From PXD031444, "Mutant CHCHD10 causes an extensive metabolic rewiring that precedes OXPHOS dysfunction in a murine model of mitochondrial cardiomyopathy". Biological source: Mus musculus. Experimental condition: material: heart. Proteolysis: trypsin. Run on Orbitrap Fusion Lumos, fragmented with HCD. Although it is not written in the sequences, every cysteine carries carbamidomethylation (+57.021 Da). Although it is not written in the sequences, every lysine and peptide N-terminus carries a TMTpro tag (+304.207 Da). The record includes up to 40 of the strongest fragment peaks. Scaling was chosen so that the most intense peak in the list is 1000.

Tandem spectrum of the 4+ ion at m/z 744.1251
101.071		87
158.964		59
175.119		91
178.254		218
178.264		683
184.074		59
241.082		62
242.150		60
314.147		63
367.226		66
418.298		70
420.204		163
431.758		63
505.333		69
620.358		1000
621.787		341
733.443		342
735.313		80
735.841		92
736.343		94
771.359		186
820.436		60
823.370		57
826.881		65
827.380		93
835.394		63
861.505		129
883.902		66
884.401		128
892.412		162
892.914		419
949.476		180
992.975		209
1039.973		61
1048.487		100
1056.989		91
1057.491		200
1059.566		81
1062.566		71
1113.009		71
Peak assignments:
y1 175.119
y3 420.204
y6 735.313
y10^2 621.787
y12^2 735.841
y13^2 771.359
y14^2 835.394
y15^2 892.412
y18^2 1056.989
b1 418.298
b2 505.333
b3 620.358
b4 733.443
b5 861.505
b16^2 1062.566
y14-NH3^2 826.881
y15-NH3^2 883.902
y18-NH3^2 1048.487
b7-H2O 1059.566
LQ internal 242.150
NQA internal 314.147
imm. Q 101.071
y12^2 iso1 736.343
y14-NH3^2 iso1 827.380
y15-NH3^2 iso1 884.401
y18^2 iso1 1057.491
Sequence: LSDLQESINQALDHVRDAEDMNR
Match confidence: confident
Precursor error: +4.4 ppm
Share of listed intensity explained: 64%
Protein: Laminin subunit alpha-4 (Lama4, P97927)
Location: 478-500
Residues the ladder does not order: E6-I8, L12-D13, H14-R16, A18-D20, M21-N22